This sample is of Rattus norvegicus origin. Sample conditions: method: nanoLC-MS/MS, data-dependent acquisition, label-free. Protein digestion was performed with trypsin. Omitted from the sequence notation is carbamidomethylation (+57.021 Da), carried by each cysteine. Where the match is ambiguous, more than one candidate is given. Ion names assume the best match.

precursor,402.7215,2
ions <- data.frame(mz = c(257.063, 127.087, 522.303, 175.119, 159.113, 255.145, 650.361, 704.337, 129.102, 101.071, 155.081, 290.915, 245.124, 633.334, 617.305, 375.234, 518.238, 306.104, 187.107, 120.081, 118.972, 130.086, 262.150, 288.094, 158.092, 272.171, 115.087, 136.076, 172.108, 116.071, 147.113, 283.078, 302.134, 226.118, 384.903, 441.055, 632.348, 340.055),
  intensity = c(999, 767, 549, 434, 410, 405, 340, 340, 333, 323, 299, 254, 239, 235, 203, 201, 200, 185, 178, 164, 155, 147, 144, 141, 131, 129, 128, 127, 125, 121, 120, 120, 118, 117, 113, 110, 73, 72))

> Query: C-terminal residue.
That is arginine (R).

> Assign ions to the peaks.
y1 at 175.119, y2 at 262.150, y3 at 375.234, y4 at 522.303, y5 at 650.361, b2 at 155.081, y1-NH3 at 158.092, y2-NH3 at 245.124, y5-H2O at 632.348, y5-NH3 at 633.334, a2 at 127.087, a3 at 255.145, internal PQ at 226.118, imm. Q at 101.071, imm. F at 120.081

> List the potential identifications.
GPQFISR, 99%

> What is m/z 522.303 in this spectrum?
The peak at m/z 522.303 is y4: the last 4 residues (FISR), charge 1+.